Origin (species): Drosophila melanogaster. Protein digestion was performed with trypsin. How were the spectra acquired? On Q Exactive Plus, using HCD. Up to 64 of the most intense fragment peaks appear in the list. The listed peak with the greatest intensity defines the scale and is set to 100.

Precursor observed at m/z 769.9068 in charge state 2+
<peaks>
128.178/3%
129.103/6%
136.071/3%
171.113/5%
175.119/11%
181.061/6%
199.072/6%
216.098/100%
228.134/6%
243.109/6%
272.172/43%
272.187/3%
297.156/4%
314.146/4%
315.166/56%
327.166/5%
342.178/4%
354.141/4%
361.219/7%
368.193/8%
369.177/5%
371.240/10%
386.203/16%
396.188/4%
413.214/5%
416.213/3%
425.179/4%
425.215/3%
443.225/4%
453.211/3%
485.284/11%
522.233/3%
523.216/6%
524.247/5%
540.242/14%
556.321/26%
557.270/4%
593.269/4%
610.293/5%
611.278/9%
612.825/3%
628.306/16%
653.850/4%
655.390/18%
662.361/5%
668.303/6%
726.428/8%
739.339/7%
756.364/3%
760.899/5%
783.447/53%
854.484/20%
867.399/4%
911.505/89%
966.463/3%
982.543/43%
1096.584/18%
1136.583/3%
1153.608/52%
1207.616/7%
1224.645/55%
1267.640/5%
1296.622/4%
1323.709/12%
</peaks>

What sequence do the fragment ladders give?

Precursor m/z = 769.9068, charge = 2+, neutral mass = 1537.799 Da.

y series from the C-terminal end, starting value H2O + H+ (19.018):
y1 175.119: +156.101 = R
y2 272.172: +97.053 = P
y3 371.240: +99.068 = V
y4 485.284: +114.044 = N
y5 556.321: +71.037 = A
y6 655.390: +99.069 = V
y7 726.428: +71.038 = A
y8 783.447: +57.019 = G
y9 854.484: +71.037 = A
y10 911.505: +57.021 = G
y11 982.543: +71.038 = A
y12 1096.584: +114.041 = N
y13 1153.608: +57.024 = G
y14 1224.645: +71.037 = A
y15 1323.709: +99.064 = V
Between the last y ion and the whole peptide (MH+): 215.10 = maybe N + T, or Q + S; order not shown

Stepping through the b ions from the N-terminus, beginning from a proton (1.007):
b2 216.098: +215.091 = maybe N + T, or Q + S; order not shown
b3 315.166: +99.068 = V
b4 386.203: +71.037 = A
b5 443.225: +57.022 = G
b6 557.270: +114.045 = N
b7 628.306: +71.036 = A
b? 756.364: +128.058 = maybe Q, or A + G; order not shown
b? 1267.640: +511.276 = a gap, left open
The gap from the last b ion to the whole peptide (MH+, less water) is 253.16, which corresponds to maybe P + R; order not shown

Together the steps give (215.091 Da)VAGNAGAGAVANVPR, with each open stretch written as its mass.

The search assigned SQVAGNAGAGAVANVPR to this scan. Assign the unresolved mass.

215.091: SQ, 215.091 by calculation
Peptide mass: 1537.796 Da (calculated).

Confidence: 99%
Labelled peaks:
y1 175.119
y2 272.172
y3 371.240
y4 485.284
y5 556.321
y6 655.390
y7 726.428
y8 783.447
y9 854.484
y10 911.505
y11 982.543
y12 1096.584
y13 1153.608
y14 1224.645
y14++ 612.825
y15 1323.709
y15++ 662.361
b2 216.098
b3 315.166
b4 386.203
b5 443.225
b6 557.270
b7 628.306
b9 756.364
b15 1267.640
y13-NH3 1136.583
y14-NH3 1207.616
y15-NH3++ 653.850
b2-NH3 199.072
b3-H2O 297.156
b4-H2O 368.193
b4-NH3 369.177
b5-H2O 425.215
b6-NH3 540.242
b7-H2O 610.293
b7-NH3 611.278
b8-NH3 668.303
b9-NH3 739.339
b11-NH3 867.399
b12-NH3 966.463
prec-H2O++ 760.899
int(VA) 171.113
int(QV) 228.134
int(AGN) 243.109
int(AGNA) 314.146
int(VAGN) 342.178